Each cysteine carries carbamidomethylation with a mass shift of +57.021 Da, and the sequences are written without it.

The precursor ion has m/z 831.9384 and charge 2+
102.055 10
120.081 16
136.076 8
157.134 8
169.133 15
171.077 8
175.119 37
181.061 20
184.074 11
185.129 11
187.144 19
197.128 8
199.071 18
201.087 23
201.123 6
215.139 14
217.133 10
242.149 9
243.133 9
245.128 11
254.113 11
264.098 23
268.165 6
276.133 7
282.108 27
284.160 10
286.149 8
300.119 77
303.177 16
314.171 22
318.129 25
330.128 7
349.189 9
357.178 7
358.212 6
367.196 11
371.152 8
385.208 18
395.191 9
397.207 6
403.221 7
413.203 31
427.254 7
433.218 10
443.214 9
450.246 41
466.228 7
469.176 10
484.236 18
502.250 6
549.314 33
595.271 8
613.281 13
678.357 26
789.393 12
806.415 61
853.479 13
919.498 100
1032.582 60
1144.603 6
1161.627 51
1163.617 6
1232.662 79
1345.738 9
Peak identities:
919.498	y7
1232.662	y10
300.119	b3-H2O
806.415	y6
1032.582	y8
1161.627	y9
450.246	y3
175.119	y1
549.314	y4
413.203	b4-H2O
678.357	y5
318.129	b3
201.087	internal AE
314.171	internal IAE
187.144	internal TI-CO
199.071	b2-H2O
484.236	b5-H2O
120.081	imm F
303.177	y2
215.139	internal TI
613.281	b6-H2O
789.393	y6-NH3
185.129	internal IA
433.218	y3-NH3
102.055	a1
242.149	internal IQ
243.133	internal EI
1345.738	y11
286.149	y2-NH3
157.134	internal IA-CO
197.128	internal TI-H2O
357.178	internal QEV
276.133	internal FQ
427.254	internal IAEI
502.250	b5
1144.603	y9-NH3
First choice: ESTIAEIIQEVFQR [near certain, 99%]
Elemental formula: C73H119N19O25
Monoisotopic mass: 1661.8625 Da
Precursor mass error: -0.1 ppm
Bond coverage: 11 of 13
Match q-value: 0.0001
Protein match: Glycogen debranching enzyme (NCU00743, Q7SED5)
Position in protein: 1213-1226
Organism: Neurospora crassa
Precursor neutral mass: 1661.862 Da

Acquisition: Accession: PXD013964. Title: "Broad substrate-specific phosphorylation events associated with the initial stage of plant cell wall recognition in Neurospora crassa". The sample was taken from Neurospora crassa. Conditions of this sample: strain: FGSC 2489; genotype: wild type; medium: Vogel's salts, pre-grown on 2% sucrose; treatment: glucomannodextrins; dose: 2 mM; time: 2 minute. Protein cleavage by trypsin. Analysis was carried out on Q Exactive.